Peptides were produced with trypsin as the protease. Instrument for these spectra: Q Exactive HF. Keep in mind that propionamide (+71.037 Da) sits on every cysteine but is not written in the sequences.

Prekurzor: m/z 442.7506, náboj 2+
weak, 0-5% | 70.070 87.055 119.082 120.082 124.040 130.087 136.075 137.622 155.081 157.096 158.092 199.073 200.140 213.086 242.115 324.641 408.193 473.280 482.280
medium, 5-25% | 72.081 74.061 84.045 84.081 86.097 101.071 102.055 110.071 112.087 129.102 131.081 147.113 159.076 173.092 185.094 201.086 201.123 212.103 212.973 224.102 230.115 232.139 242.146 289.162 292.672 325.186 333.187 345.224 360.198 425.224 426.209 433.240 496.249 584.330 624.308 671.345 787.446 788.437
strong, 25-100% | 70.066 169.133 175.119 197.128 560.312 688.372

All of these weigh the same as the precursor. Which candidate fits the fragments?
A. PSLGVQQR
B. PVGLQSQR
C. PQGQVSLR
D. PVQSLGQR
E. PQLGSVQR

The answer is D. Matched b and y ions by option: 3 for A, 4 for B, 2 for C, 8 for D and 2 for E.

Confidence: very strong, 99%
Peak identities:
70.066	imm(P)
72.081	imm(V)
84.045	imm(Q-NH3)
86.097	imm(L/I)
101.071	imm(Q)
112.087	imm(R-NH3)
158.092	y(1)-NH3
169.133	a(2)
175.119	y(1)
197.128	b(2)
201.123	internal-SL
325.186	b(3)
360.198	y(3)
473.280	y(4)
560.312	y(5)
671.345	y(6)-NH3
688.372	y(6)
787.446	y(7)